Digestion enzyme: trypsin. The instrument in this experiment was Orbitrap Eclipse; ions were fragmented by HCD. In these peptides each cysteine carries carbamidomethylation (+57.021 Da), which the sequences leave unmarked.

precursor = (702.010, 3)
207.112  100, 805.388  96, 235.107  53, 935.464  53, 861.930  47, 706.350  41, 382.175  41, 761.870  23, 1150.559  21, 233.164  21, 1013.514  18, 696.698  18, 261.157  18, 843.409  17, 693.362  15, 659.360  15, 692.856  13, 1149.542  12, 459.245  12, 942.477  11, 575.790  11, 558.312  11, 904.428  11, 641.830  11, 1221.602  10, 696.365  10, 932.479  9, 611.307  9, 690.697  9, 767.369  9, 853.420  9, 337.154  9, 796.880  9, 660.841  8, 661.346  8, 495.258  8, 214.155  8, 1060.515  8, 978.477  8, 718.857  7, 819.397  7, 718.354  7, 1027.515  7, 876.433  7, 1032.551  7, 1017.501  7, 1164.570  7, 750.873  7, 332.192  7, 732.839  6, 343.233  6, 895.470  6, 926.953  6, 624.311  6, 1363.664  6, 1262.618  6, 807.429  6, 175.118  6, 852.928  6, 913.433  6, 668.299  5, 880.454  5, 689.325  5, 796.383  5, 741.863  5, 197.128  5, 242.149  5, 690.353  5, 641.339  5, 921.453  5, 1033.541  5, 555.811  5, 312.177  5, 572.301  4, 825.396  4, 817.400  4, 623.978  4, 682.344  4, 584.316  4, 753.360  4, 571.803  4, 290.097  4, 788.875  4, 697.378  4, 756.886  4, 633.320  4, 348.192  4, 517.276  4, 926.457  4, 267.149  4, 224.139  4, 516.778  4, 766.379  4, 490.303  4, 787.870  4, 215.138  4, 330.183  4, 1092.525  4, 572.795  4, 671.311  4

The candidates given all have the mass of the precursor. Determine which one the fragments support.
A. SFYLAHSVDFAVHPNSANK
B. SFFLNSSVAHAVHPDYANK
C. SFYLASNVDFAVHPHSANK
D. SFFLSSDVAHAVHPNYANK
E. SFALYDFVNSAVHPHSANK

Result: D, SFFLSSDVAHAVHPNYANK. Number of matched b and y ions: 7 for A, 9 for B, 8 for C, 18 for D and 6 for E.

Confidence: almost certain
Peak labels: 207.11 a2 | 235.11 b2 | 261.16 y2 | 290.10 internal SSD | 332.19 y3 | 348.19 internal FLS | 382.18 b3 | 495.26 b4 | 575.79 y10^2 | 611.31 y11^2 | 623.98 y17^3 | 624.31 y17^3 13C | 660.84 y12^2 | 661.35 y12^2 13C | 689.33 y6-NH3 | 706.35 y6 | 718.35 y13^2 | 718.86 y13^2 13C | 753.36 y14-NH3^2 | 761.87 y14^2 | 796.38 b15-H2O^2 | 796.88 b15-NH3^2 | 805.39 b15^2 | 843.41 y7 | 852.93 y16-H2O^2 | 853.42 y16-NH3^2 | 861.93 y16^2 | 913.43 b17-H2O^2 | 926.46 y17-H2O^2 | 926.95 y17-NH3^2 | 935.46 y17^2 | 942.48 y8 | 1013.51 y9 | 1221.60 y11